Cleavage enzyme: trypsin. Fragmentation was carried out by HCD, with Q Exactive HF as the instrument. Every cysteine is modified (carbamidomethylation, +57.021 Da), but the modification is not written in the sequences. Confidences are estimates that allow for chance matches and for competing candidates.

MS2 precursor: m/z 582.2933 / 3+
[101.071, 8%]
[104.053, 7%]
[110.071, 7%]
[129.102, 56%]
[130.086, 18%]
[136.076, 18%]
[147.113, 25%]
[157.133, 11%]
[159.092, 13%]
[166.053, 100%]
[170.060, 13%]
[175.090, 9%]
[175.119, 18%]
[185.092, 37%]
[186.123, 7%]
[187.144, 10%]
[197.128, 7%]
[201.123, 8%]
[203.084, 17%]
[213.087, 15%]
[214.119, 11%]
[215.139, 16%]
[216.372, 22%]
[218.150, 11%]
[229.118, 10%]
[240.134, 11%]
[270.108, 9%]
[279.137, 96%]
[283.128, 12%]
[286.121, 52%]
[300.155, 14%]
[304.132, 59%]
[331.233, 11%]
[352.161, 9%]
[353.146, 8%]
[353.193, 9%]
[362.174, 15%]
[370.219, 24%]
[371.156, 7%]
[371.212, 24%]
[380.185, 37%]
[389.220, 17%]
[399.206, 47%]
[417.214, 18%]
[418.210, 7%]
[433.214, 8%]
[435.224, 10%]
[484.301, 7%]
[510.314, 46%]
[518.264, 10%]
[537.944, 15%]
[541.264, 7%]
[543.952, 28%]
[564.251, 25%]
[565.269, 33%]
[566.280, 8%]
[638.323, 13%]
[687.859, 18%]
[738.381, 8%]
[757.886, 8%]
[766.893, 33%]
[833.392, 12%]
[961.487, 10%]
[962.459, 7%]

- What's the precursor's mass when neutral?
  1743.858 Da, which is the difference m/z − 1.00728 multiplied by 3.

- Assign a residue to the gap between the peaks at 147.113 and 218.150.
  The spacing of 71.037 matches alanine (A), whose residue mass is 71.037.

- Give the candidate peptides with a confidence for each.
  DPGTVAN[+0.9840]KKEEEDLAK
Confidence: 95%
Also possible: n/a

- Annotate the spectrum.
  129.102 y1-H2O, 130.086 y1-NH3, 147.113 y1, 185.092 a2, 201.123 y2-NH3, 213.087 b2, 218.150 y2, 270.108 b3, 300.155 internal DLA, 331.233 y3, 353.146 b4-H2O, 371.156 b4, 541.264 b6, 543.952 y15 3+, 638.323 y11 2+, 687.859 y12 2+, 738.381 y13 2+, 757.886 y14-H2O 2+, 766.893 y14 2+, 833.392 y7, 961.487 y8